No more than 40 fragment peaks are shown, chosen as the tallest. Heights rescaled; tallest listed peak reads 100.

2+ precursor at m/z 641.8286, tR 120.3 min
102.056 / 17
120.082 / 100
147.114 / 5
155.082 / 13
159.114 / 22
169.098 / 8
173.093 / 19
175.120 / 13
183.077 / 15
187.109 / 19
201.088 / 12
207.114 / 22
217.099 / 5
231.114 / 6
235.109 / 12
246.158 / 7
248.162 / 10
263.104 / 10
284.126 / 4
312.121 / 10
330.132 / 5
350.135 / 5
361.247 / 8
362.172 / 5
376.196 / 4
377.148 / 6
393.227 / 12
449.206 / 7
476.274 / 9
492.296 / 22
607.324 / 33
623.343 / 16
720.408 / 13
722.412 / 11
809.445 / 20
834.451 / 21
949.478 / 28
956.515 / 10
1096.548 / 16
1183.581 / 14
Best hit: VSFDNLDVFAR, 99%
Precursor mass error: +5.7 ppm
Fragment assignments:
imm. F 120.082
a2 159.114
b2-H2O 169.098
y1 175.120
b2 187.109
internal-SF-CO 207.114
internal-SF-H2O 217.099
internal-SF 235.109
y2 246.158
internal-FD 263.104
internal-SFD 350.135
internal-DVF 362.172
y3-NH3 376.196
internal-FDN 377.148
y3 393.227
b4 449.206
y4 492.296
y5 607.324
y6 720.408
y7 834.451
y8 949.478
y9 1096.548
y10 1183.581

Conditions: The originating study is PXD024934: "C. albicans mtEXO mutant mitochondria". Biological source: Candida albicans. Sample details: material: isolated mitochondria; extract: FASP trypsin digest. Proteins were subjected to digestion with trypsin. Instrument: LTQ Orbitrap Elite (fragmentation by HCD).